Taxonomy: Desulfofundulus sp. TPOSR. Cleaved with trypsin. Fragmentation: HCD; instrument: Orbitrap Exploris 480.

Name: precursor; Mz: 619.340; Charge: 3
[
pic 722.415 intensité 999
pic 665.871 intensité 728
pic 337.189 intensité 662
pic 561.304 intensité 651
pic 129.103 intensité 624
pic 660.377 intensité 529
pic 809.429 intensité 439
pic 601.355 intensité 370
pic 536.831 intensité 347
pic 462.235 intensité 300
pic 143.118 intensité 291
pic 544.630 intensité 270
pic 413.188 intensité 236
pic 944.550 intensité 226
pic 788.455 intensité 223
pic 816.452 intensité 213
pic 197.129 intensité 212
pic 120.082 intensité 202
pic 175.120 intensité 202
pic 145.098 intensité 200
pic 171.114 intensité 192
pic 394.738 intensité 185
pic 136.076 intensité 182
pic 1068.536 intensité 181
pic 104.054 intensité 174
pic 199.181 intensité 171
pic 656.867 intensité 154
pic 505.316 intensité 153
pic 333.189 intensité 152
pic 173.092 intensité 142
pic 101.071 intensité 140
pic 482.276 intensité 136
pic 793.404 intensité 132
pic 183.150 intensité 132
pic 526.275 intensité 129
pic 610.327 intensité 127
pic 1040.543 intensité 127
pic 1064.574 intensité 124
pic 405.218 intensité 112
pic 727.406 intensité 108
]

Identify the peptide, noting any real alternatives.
{"[Gln->pyro-Glu]-QLGMLEEKGVKVVEASR": "very strong, 99%"}

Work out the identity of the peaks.
y13²⁺ at 722.415, y12²⁺ at 665.871, y5 at 561.304, y6 at 660.377, y11²⁺ at 601.355, y10²⁺ at 536.831, y4 at 462.235, internal LG-CO at 143.118, y15³⁺ at 544.630, b4 at 413.188, y9 at 944.550, y7 at 788.455, y15²⁺ at 816.452, a2 at 197.129, y1 at 175.120, internal LG at 171.114, y7²⁺ at 394.738, b10 at 1068.536, M immonium at 104.054, y12-H2O²⁺ at 656.867, y3 at 333.189, Q immonium at 101.071, b5 at 526.275